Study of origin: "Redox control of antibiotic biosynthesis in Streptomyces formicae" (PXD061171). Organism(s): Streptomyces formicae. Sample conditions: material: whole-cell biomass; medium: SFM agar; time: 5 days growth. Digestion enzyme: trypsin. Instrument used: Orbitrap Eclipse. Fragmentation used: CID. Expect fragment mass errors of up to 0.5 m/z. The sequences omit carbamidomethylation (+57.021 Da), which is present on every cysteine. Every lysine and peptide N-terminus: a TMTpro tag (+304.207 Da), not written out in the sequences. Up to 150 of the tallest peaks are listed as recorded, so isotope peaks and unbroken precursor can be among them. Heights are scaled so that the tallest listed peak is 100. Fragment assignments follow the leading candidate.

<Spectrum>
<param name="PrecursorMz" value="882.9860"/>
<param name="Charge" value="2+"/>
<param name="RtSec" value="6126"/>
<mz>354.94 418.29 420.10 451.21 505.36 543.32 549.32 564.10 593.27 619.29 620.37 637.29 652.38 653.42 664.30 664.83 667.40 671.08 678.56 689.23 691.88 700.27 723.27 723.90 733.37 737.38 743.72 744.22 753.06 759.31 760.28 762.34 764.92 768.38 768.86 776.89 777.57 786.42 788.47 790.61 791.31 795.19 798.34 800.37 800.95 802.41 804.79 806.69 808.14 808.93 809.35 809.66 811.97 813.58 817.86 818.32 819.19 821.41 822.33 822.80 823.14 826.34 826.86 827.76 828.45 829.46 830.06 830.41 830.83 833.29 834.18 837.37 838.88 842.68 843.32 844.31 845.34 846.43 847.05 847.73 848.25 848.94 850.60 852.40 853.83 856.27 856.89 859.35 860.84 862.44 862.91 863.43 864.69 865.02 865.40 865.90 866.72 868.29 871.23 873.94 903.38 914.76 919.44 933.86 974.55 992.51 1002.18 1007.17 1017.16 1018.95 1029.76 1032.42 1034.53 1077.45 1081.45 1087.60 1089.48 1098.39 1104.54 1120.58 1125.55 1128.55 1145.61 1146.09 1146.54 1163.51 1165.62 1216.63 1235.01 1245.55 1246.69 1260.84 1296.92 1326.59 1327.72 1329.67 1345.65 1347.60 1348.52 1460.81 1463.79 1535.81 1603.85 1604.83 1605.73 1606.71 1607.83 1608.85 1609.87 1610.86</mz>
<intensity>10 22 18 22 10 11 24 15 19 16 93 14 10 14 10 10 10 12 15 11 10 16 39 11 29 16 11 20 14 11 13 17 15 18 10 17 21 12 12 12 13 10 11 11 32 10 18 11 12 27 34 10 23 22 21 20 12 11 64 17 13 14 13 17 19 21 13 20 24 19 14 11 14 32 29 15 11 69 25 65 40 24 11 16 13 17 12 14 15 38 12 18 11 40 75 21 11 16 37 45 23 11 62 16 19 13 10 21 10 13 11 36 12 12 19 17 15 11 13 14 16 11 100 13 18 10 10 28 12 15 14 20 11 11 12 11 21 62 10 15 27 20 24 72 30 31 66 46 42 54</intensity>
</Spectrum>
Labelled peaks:
y5	549.32
y7	791.31
y8	862.44
y9	919.44
y10	1032.42
y11	1145.61
y13	1347.60
b1	418.29
b2	505.36
b3	620.37
b4	733.37
b5	846.43
b7	974.55
b8	1087.60
b9	1216.63
b10	1345.65
y11-17	1128.55
y13-18	1329.67
b5-18	828.45
b10-18	1327.72
p-18^2	873.94
y13 isotope	1348.52
Best hit: LSDLLGALEETSGR, probability 0.99
Calculated mass: 1763.9590 Da | Bond coverage: 10 of 13 | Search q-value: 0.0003 | Organism: Streptomyces formicae | Neutral mass: 1763.957 Da | Order taken from the database: T11-R14